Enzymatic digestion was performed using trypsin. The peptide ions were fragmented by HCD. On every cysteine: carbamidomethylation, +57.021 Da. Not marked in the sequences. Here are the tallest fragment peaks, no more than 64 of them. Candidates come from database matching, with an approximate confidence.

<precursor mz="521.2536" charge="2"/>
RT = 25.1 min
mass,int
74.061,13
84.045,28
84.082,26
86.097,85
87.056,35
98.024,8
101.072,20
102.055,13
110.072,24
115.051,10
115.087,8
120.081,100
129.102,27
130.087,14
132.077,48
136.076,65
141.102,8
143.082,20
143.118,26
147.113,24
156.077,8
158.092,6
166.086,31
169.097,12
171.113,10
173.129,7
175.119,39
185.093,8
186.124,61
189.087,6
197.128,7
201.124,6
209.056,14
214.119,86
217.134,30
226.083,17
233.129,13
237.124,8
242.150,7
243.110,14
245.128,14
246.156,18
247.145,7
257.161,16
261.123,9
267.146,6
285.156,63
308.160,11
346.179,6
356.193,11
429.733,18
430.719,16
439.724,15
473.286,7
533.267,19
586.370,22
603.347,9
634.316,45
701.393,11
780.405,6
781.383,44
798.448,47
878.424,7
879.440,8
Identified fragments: F immonium 120.08 | Y immonium 136.08 | y6 634.32 | y7 781.38 | y1 175.12 | E-H2O immonium 84.05 | y5 533.27 | y2 246.16 | y8-H2O²⁺ 430.72 | y8²⁺ 439.72 | b2-H2O 243.11 | a2 233.13 | E immonium 102.06 | T immonium 74.06 | b2 261.12 | y1-NH3 158.09 | internal PFT 346.18
Hits: {"YPFTSAEAR": "99%"}
PTMs: none
Chemical formula: C47H68N12O15
Share of listed intensity explained: 32%
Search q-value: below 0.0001
Observed mass: 1040.493 Da